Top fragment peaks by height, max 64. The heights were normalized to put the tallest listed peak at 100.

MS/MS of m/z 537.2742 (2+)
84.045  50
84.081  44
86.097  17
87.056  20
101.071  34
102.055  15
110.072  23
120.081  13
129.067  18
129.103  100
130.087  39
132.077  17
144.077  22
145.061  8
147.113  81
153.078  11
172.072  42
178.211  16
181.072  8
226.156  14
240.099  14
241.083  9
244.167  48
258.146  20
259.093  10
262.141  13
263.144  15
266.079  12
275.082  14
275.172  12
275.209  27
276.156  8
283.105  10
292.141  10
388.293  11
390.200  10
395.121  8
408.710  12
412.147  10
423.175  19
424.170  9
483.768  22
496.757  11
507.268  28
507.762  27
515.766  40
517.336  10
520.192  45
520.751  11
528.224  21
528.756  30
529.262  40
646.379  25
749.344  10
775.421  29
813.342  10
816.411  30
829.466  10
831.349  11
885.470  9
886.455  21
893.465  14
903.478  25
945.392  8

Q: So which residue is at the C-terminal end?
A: Residue: lysine (K).

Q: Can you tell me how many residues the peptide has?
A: Residues: 8.

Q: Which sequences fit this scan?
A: (+42.01)-QQEEELKK [90%]

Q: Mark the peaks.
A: 84.045 imm. E-H2O | 84.081 imm. K-NH3 | 86.097 imm. L/I | 101.071 imm. Q | 102.055 imm. E | 129.103 y(1)-H2O | 130.087 y(1)-NH3 | 147.113 y(1) | 275.209 y(2) | 388.293 y(3) | 517.336 y(4) | 646.379 y(5) | 775.421 y(6) | 885.470 y(7)-H2O | 886.455 y(7)-NH3 | 903.478 y(7)